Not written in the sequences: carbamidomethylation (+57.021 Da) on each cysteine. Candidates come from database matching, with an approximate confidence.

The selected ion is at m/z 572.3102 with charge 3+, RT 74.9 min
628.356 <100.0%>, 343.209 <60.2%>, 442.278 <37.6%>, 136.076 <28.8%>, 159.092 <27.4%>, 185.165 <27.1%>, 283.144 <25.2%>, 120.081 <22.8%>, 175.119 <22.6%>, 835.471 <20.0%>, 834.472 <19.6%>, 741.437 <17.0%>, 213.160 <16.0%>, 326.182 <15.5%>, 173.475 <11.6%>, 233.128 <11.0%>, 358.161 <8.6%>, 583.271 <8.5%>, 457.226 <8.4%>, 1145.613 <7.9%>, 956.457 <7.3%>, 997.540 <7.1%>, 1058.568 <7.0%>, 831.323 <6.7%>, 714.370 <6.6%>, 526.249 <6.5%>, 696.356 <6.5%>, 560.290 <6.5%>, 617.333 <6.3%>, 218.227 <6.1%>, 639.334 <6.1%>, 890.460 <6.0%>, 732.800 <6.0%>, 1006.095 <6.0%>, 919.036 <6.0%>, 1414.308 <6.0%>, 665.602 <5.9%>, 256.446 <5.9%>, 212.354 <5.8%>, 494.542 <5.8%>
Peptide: VIEDLSGPYIWVPAR [99%]
Modified residues: none
Elemental formula: C81H123N19O22
Matched intensity: 67%
Bonds covered: 10 of 14
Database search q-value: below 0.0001
Protein: Disks large homolog 4 (Dlg4, Q62108)
Position in protein: 707-721
Protein's organism: Mus musculus
Neutral mass: 1713.909 Da
Peak assignments: {"136.076": "imm(Y)", "159.092": "imm(W)", "175.119": "y1", "185.165": "a2", "213.160": "b2", "326.182": "y3-NH3", "343.209": "y3", "358.161": "int. IED", "442.278": "y4", "457.226": "b4", "560.290": "int. PYIW", "628.356": "y5", "639.334": "b6-H2O", "696.356": "b7-H2O", "714.370": "b7", "741.437": "y6", "956.457": "b9-H2O", "1058.568": "y9", "1145.613": "y10"}

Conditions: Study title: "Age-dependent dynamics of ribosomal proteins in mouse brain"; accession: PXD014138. Taxon: Mus musculus. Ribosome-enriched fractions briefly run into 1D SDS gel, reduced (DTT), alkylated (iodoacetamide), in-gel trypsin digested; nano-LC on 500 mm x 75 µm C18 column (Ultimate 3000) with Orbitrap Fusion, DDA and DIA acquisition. Enzyme used for proteolysis: trypsin. Run on Orbitrap Fusion.